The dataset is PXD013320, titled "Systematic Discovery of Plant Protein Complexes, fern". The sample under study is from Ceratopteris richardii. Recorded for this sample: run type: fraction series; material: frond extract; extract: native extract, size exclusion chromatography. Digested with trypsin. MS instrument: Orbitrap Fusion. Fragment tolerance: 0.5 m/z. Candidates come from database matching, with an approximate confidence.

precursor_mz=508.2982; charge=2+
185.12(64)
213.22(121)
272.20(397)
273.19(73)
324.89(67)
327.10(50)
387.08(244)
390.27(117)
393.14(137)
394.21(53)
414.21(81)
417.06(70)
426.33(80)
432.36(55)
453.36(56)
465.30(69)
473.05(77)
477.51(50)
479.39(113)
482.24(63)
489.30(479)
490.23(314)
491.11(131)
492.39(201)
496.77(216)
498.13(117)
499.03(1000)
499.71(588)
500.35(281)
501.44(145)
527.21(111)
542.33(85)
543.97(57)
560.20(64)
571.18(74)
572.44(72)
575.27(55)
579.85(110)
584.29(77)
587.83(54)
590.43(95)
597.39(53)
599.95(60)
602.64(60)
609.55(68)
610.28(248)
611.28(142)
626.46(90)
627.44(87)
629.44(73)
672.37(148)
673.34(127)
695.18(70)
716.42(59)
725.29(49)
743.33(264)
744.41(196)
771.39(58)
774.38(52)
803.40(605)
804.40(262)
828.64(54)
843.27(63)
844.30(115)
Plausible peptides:
- VISNIVNTR	secure
Mods: none
Chemical formula: C43H78N14O14
Calculated mass: 1014.5822 Da
Mass error: -0.3 ppm
Bonds covered: 5 of 8
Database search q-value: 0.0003
Organism: Ceratopteris richardii
Observed mass: 1014.582 Da
Residues the ladder does not order: V1-I2, N7-R9
Fragment matches:
185.12(64) <a2>
213.22(121) <b2>
272.20(397) <a3>
273.19(73) <unknown>
324.89(67) <unknown>
327.10(50) <unknown>
387.08(244) <unknown>
390.27(117) <y3>
393.14(137) <unknown>
394.21(53) <unknown>
414.21(81) <b4>
417.06(70) <unknown>
426.33(80) <unknown>
432.36(55) <unknown>
453.36(56) <unknown>
465.30(69) <unknown>
473.05(77) <unknown>
477.51(50) <unknown>
479.39(113) <unknown>
482.24(63) <unknown>
489.30(479) <y4>
490.23(314) <unknown>
491.11(131) <unknown>
492.39(201) <unknown>
496.77(216) <unknown>
498.13(117) <unknown>
499.03(1000) <parent-H2O++>
499.71(588) <unknown>
500.35(281) <unknown>
501.44(145) <unknown>
527.21(111) <b5>
542.33(85) <unknown>
543.97(57) <unknown>
560.20(64) <unknown>
571.18(74) <unknown>
572.44(72) <unknown>
575.27(55) <unknown>
579.85(110) <unknown>
584.29(77) <y5-H2O>
587.83(54) <unknown>
590.43(95) <unknown>
597.39(53) <unknown>
599.95(60) <unknown>
602.64(60) <unknown>
609.55(68) <unknown>
610.28(248) <unknown>
611.28(142) <unknown>
626.46(90) <b6>
627.44(87) <unknown>
629.44(73) <unknown>
672.37(148) <unknown>
673.34(127) <unknown>
695.18(70) <unknown>
716.42(59) <y6>
725.29(49) <unknown>
743.33(264) <unknown>
744.41(196) <unknown>
771.39(58) <unknown>
774.38(52) <unknown>
803.40(605) <y7>
804.40(262) <y7 13C>
828.64(54) <unknown>
843.27(63) <unknown>
844.30(115) <unknown>